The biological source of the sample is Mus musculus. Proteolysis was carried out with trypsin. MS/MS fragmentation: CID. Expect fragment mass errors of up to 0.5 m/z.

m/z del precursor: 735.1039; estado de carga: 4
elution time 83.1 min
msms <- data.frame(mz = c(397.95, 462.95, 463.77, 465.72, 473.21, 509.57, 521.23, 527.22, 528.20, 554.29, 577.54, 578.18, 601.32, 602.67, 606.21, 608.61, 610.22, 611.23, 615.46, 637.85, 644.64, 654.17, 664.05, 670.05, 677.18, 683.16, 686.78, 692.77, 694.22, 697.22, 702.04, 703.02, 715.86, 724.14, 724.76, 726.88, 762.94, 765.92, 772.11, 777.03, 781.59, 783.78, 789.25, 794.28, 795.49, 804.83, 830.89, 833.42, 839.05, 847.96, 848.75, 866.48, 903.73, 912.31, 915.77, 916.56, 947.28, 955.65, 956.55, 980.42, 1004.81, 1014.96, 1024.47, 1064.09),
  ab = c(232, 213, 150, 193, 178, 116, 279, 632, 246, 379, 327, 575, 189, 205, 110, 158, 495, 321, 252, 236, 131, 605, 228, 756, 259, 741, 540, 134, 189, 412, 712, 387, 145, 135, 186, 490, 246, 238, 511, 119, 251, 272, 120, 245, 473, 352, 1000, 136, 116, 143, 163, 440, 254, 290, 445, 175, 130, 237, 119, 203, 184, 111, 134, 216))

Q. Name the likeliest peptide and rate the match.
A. [+229.1629]-YGC[+57.0215]PGS[+79.9663]PSQELSHPLHSPGLPAPSR (0.95)

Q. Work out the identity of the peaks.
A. 527.22 -> y5 | 528.20 -> y5 isotope | 610.22 -> b3 | 683.16 -> y13++ | 697.22 -> y7 | 726.88 -> y14++ | 794.28 -> y8 | 833.42 -> b6-H3PO4 | 847.96 -> y16++ | 912.31 -> y17++ | 955.65 -> y18++

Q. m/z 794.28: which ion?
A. The peak at m/z 794.28 is y8: the last 8 residues (PGLPAPSR), charge 1+.